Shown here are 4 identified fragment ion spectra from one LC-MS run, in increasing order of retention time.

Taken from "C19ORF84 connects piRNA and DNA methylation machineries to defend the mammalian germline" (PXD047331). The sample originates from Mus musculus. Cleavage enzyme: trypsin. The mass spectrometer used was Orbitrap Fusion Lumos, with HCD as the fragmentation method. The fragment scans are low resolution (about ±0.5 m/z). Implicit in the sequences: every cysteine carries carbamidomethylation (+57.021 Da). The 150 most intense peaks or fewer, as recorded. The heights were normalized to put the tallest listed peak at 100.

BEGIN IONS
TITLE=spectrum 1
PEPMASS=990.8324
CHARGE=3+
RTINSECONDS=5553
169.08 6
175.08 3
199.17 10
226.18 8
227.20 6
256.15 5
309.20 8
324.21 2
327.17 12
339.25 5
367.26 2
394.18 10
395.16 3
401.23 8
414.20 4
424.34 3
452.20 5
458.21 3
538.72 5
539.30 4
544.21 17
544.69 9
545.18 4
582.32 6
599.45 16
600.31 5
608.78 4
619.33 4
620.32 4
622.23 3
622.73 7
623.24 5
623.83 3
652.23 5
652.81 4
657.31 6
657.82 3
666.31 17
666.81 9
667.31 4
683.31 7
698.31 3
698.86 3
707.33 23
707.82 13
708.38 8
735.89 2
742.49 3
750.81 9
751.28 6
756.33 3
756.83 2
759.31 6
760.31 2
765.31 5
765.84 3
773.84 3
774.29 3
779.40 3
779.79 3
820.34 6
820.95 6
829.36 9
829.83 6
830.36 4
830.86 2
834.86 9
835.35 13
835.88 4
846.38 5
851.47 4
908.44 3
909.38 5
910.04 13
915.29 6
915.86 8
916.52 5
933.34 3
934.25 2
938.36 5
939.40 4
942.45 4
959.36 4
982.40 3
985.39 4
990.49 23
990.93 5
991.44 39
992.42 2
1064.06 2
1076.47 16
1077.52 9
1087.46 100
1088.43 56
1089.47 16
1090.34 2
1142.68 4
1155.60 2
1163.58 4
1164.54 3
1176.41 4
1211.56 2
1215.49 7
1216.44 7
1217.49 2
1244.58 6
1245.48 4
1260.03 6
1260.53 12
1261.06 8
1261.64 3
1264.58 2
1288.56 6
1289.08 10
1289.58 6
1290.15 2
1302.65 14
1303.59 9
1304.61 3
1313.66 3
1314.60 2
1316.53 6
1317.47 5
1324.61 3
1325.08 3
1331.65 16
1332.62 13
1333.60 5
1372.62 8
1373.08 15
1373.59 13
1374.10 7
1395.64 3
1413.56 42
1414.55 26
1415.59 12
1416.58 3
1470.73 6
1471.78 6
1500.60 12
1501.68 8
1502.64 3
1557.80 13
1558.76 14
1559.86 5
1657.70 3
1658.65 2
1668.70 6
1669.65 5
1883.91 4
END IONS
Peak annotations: y1 175.08, y3 401.23, y6 759.31, y7 846.38, y8 933.34, y10 1087.46, y10²⁺ 544.21, y11 1215.49, y12 1316.53, y13 1413.56, y13²⁺ 707.33, y14 1500.60, y14²⁺ 750.81, y16 1668.70, y16²⁺ 835.35, y23²⁺ 1211.56, y24²⁺ 1260.53, y25²⁺ 1289.08, y27²⁺ 1373.08, b3 324.21, b5 452.20, b12 1142.68, b13 1302.65, b15 1470.73, b15²⁺ 735.89, b16 1557.80, b16²⁺ 779.40, b19 1883.91, y7-NH3 829.36, y13-H2O 1395.64, a2 199.17, y5 or y11-H2O²⁺ 599.45, y6+i 760.31, y8+i 934.25, y10+i 1088.43, y11+i 1216.44, b13+i 1303.59, y12+i 1317.47, y13+i 1414.55, b15+i 1471.78, y14+i 1501.68, b16+i 1558.76, y16+i 1669.65
Potential peptides: {"LLPAGPAPKPSLCPASPTQPGSSCPTPER": "99%"}
Precursor mass error: +0.5 ppm | Intensity explained: 45% | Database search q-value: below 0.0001 | Protein: Embryonal Fyn-associated substrate (Efs, Q64355) | Location: 65-93 | Precursor neutral mass: 2969.475 Da

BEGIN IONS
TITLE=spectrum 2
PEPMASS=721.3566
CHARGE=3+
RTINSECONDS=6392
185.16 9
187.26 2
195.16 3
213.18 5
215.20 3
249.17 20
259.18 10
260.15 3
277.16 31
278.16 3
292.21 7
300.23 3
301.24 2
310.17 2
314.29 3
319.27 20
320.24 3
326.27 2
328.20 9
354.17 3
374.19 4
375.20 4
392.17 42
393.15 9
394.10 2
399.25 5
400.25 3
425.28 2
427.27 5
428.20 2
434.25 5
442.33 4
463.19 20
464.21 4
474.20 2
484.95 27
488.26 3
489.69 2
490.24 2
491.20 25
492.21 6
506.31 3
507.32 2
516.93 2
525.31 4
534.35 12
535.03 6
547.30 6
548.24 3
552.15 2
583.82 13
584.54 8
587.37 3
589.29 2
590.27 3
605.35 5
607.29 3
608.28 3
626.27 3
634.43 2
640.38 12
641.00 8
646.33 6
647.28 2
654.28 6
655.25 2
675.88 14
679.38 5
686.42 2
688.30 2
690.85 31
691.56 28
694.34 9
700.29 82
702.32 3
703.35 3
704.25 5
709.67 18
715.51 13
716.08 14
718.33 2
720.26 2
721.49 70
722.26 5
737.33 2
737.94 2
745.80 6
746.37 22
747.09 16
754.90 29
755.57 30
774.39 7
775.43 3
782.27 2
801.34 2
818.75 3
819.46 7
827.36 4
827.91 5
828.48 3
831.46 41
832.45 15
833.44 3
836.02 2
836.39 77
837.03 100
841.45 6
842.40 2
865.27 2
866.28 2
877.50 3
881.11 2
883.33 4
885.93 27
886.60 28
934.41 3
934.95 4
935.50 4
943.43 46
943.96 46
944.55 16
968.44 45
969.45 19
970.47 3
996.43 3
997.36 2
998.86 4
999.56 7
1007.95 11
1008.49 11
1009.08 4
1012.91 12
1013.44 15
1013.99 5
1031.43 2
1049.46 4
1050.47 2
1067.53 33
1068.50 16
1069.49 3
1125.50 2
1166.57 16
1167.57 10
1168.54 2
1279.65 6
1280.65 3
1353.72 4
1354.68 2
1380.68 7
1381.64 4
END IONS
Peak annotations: y3 319.27, y4 434.25, y5 547.30, y6 646.33, y7 774.39, y8 831.46, y9 968.44, y9²⁺ 484.95, y10 1067.53, y10²⁺ 534.35, y11 1166.57, y11²⁺ 583.82, y12 1279.65, y12²⁺ 640.38, y13 1380.68, y13²⁺ 690.85, y14²⁺ 754.90, y15²⁺ 836.39, y16²⁺ 885.93, y17²⁺ 943.96, y18²⁺ 1007.95, b2 277.16, b3 392.17, b4 491.20, b5 654.28, b6 782.27, b7 883.33, b8 996.43, b2-H2O 259.18, a2 249.17, a4 463.19, prec-H2O³⁺ 715.51, b3+i 393.15, b4+i 492.21, y6+i 647.28, b5+i 655.25, y7+i 775.43, y8+i 832.45, y9+i 969.45, b8+i 997.36, y10+i 1068.50, y11+i 1167.57, y12+i 1280.65, y13+i 1381.64
Potential peptides: {"M[Oxidation]EDVYQTLVVHGQVLDSGR": "99%"}
Precursor mass error: +0.3 ppm | Intensity explained: 47% | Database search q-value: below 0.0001 | Protein: Breast cancer anti-estrogen resistance protein 1 (Bcar1, Q61140) | Location: 552-570 | Precursor neutral mass: 2161.048 Da

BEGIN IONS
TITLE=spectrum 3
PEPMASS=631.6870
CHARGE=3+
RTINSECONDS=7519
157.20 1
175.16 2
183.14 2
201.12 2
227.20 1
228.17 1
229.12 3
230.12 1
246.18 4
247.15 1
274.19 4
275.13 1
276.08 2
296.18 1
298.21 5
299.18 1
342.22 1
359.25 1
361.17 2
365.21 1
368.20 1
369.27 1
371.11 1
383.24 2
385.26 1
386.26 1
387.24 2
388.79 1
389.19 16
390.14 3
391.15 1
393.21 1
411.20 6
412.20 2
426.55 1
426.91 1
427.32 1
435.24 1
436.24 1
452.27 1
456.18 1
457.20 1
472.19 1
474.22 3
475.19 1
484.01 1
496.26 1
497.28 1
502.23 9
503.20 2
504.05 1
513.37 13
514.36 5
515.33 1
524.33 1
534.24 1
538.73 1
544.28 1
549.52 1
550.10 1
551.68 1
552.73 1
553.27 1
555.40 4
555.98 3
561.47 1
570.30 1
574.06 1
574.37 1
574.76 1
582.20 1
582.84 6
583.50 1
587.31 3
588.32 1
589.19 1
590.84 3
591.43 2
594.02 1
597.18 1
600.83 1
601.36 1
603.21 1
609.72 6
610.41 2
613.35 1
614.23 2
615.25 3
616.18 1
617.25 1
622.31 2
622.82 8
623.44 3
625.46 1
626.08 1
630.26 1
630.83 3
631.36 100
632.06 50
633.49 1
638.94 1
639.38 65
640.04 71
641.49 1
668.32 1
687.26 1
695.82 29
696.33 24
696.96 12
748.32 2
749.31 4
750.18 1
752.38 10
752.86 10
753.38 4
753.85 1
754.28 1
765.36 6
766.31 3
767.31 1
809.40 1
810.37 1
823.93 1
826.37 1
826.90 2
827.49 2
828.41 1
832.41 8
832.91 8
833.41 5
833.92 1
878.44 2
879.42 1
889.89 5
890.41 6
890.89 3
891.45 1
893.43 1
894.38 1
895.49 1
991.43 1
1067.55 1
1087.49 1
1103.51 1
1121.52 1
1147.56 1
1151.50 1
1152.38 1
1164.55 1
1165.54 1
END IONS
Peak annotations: y3 or b4 389.19, y4 or b5 502.23, y11²⁺ or b12²⁺ 639.38, y12²⁺ or b13²⁺ 696.33, y13²⁺ or b14²⁺ 752.86
Potential peptides: {"AVAM[Oxidation]LLSYNADILLNKK": "90%"}
Precursor mass error: -2.6 ppm | Intensity explained: 19% | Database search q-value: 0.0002 | Protein: Transient receptor potential cation channel subfamily A member 1 (Trpa1, Q8BLA8) | Location: 564-580 | Precursor neutral mass: 1892.039 Da

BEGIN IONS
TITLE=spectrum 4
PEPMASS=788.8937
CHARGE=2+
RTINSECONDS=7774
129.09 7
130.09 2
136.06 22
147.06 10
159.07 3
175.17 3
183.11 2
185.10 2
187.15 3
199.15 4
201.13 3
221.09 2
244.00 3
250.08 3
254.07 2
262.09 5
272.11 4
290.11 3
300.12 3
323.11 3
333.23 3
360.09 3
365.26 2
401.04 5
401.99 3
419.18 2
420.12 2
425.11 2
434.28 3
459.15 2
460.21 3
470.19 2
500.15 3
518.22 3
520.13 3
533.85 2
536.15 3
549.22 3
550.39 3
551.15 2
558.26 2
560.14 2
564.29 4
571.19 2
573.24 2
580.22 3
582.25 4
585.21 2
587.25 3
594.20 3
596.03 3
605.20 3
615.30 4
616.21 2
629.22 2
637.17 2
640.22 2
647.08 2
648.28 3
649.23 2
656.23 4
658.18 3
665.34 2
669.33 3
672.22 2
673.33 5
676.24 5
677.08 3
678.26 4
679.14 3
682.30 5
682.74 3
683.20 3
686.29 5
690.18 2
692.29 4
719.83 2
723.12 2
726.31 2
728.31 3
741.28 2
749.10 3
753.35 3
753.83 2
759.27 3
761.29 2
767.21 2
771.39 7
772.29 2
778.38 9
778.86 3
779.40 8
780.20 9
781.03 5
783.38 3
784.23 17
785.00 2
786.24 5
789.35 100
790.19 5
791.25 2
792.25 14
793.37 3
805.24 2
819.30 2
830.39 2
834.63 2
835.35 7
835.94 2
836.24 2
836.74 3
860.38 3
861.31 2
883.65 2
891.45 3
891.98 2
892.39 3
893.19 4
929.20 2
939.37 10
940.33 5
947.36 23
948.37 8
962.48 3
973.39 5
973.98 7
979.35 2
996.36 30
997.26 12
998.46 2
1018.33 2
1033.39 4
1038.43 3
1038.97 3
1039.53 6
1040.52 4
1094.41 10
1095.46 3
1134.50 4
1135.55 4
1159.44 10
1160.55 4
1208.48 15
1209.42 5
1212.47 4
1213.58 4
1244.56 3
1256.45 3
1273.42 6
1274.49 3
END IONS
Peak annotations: y1 175.17, y7 778.38, y8 891.45, y9 962.48, b2 201.13, b4 500.15, b5 615.30, b6 686.29, y5-H2O 558.26, y7-NH3 761.29, b2-H2O 183.11, a5 587.25, imm W 159.07
Potential peptides: {"EALWDALMASSNIR": "90%"}
Precursor mass error: +0.8 ppm | Intensity explained: 6% | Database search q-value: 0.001 | Protein: Uncharacterized protein (Wfikkn2, Q9CZZ7) | Location: 122-135 | Precursor neutral mass: 1575.773 Da